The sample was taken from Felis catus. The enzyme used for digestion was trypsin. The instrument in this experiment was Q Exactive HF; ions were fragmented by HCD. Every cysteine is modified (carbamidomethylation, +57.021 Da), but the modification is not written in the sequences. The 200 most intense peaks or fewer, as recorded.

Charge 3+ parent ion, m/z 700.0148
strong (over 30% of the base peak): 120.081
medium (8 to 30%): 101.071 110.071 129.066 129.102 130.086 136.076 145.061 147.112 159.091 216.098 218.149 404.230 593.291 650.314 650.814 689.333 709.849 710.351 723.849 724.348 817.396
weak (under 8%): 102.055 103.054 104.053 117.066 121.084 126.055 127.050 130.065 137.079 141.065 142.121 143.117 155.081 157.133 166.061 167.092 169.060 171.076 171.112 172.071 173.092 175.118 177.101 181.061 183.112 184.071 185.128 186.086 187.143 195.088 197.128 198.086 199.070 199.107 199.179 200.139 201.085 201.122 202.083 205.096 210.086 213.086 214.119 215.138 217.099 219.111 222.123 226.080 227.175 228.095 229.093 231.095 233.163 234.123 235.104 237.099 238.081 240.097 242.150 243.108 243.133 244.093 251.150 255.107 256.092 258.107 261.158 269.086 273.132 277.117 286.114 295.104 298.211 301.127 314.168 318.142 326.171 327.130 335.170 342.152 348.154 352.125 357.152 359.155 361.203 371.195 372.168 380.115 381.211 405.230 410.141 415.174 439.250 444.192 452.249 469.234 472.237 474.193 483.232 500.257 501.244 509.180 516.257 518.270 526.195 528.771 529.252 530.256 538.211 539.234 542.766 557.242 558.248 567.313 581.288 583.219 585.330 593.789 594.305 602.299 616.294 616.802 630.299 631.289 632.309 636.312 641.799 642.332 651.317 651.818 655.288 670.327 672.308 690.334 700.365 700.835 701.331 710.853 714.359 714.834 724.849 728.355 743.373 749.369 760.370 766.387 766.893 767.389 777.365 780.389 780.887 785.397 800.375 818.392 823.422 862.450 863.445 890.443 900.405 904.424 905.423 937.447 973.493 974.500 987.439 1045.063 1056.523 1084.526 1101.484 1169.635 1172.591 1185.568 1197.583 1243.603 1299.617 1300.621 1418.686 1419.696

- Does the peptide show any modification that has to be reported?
  No.

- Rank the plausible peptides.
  {"ITEQLIEAVNSGDFEAYAK": 0.99}

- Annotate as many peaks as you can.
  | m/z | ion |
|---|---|
| 120.081 | imm F |
| 218.149 | y2 |
| 147.112 | y1 |
| 129.102 | y1-H2O |
| 101.071 | imm Q |
| 136.076 | imm Y |
| 130.086 | y1-NH3 |
| 121.084 | imm F isotope |
| 359.155 | internal TEQ |
| 187.143 | a2 |
| 102.055 | imm E |
| 215.138 | b2 |
| 381.211 | y3 |
| 472.237 | b4 |
| 987.439 | y9 |
| 452.249 | y4 |
| 197.128 | b2-H2O |
| 314.168 | internal IEA |
| 201.122 | y2-NH3 |
| 1101.484 | y10 |
| 900.405 | y8 |
| 567.313 | b5-H2O |
| 581.288 | y5 |
| 728.355 | y6 |
| 200.139 | y2-H2O |
| 326.171 | b3-H2O |
| 137.079 | imm Y isotope |
| 348.154 | internal FEA |